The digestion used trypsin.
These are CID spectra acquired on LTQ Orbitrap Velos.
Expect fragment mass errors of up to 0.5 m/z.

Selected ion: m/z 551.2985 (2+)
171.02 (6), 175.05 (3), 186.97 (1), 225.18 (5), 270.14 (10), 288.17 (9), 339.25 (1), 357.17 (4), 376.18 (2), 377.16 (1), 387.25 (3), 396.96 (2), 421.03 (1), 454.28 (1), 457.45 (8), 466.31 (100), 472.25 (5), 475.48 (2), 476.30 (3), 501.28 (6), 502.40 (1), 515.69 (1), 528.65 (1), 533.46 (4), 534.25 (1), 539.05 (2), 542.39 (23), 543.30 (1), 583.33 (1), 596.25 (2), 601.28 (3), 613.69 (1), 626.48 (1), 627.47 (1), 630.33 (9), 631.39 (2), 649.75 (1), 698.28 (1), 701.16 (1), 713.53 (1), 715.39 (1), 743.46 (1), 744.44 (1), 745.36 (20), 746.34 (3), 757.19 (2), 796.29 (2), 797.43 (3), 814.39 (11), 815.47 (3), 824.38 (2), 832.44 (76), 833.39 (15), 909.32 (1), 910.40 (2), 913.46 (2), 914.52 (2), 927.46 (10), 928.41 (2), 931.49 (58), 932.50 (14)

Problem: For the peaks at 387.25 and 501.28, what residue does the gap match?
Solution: Peak-to-peak difference 114.03; matches asparagine (N), residue mass 114.04.

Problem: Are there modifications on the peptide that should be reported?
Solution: No, there is none to report.

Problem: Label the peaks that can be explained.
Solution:
y1: 175.05
y2: 288.17
y3: 387.25
y4: 501.28
y5: 630.33
y6: 745.36
y7: 832.44
y8: 931.49
y8^2: 466.31
b2: 171.02
b3: 270.14
b4: 357.17
b5: 472.25
b6: 601.28
b8: 814.39
b9: 927.46
b8-NH3: 797.43
p-H2O^2: 542.39
y4 isotope: 502.40
y5 isotope: 631.39
y6 isotope: 746.34
b8 isotope: 815.47
y7 isotope: 833.39
b9 isotope: 928.41
y8 isotope: 932.50

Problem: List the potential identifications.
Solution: AVVSDENVIR [0.99]

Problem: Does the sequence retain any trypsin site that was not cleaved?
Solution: Missed sites: 0.

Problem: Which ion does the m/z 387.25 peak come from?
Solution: Ion: y3. m/z: 387.25. Corresponds to the last 3 residues (VIR), charge 1+.

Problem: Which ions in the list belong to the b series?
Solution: b2, b3, b4, b5, b6, b8 and b9.

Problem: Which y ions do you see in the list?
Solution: y1, y2, y3, y4, y5, y6, y7 and y8.